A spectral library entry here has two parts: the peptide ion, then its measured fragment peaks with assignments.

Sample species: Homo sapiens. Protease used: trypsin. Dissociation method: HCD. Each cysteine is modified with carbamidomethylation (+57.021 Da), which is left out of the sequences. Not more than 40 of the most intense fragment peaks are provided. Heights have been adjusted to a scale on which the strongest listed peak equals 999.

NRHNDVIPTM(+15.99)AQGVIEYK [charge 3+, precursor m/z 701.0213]
110.0717(96) [Imm-H]
129.1023(163) [y1-H2O]
136.0760(76) [Imm-Y]
147.1127(112) [y1]
310.1754(200) [y2]
315.0397(59)
319.1437(999) [b5++]
328.1318(90)
354.6797(257)
368.6777(570) [b6++]
411.2215(65)
421.2082(68) [y3-H2O]
425.2187(112) [b7++]
439.2188(75) [y3]
545.2391(59) [PTM(+15.99)AQ internal]
552.3040(108) [y4]
594.8152(133) [y11-CH4SO++]
626.8152(295) [y11++]
637.2778(503) [b5]
654.3905(68)
670.8308(108)
682.3930(146)
683.3774(74)
708.3895(177) [y6]
736.3483(600) [b6]
742.8615(155)
814.4092(57)
816.3958(118)
819.4301(65) [y7-NH3]
821.4365(291) [a7]
836.4411(92)
849.4319(834) [b7]
907.4868(197) [y8]
990.5289(71) [y9-CH4SO]
1054.5277(64) [y9]
1146.6313(60)
1155.5674(66) [y10]
1165.5509(62)
1188.6234(212) [y11-CH4SO]
1252.6277(250) [y11]
Estimated confidence: very strong, 99%